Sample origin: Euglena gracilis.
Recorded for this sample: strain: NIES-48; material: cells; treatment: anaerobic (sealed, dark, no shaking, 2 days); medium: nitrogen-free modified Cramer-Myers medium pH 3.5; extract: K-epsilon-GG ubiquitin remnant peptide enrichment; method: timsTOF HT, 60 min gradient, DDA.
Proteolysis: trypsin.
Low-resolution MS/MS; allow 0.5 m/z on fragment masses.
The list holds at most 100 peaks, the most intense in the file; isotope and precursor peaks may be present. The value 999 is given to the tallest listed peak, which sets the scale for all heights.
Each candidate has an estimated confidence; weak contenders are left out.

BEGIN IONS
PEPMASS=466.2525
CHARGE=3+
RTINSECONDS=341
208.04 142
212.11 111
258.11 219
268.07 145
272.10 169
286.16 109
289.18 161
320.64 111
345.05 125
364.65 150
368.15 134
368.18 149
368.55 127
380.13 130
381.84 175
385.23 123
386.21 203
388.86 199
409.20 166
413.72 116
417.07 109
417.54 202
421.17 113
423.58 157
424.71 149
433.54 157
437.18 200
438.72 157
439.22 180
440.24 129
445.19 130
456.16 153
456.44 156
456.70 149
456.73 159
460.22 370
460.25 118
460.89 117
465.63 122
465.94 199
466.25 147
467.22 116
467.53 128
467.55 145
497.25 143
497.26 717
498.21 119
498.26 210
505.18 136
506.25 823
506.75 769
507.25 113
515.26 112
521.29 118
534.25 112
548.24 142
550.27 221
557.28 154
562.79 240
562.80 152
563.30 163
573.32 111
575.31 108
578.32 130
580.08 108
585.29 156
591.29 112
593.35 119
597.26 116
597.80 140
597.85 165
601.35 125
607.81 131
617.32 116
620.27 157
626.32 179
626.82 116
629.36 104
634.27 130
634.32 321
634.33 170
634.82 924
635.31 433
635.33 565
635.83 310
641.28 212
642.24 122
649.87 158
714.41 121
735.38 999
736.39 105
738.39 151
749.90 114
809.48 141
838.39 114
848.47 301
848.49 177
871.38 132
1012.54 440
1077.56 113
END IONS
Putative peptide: GAGSIYITHGHKR 0.99
Formula: C61H97N21O17
Precursor mass error: -1.0 ppm
Intensity explained: 29%
Cleavages seen: 8 of 12
Protein: 60S large subunit ribosomal protein uL2 (A0A7L5NWP8)
Protein positions: 11-23
Peaks accounted for: 286.16 y2-NH3 | 368.15 y6²⁺ or b5-H2O | 386.21 b5 | 440.24 y3 | 460.22 p-H2O³⁺ | 497.26 y4 | 498.21 y4 M+1 | 506.25 y8²⁺ | 562.79 y9²⁺ | 617.32 y5-NH3 | 634.32 y5 | 634.82 y11²⁺ | 735.38 y6 | 736.39 y6 M+1 | 848.47 y7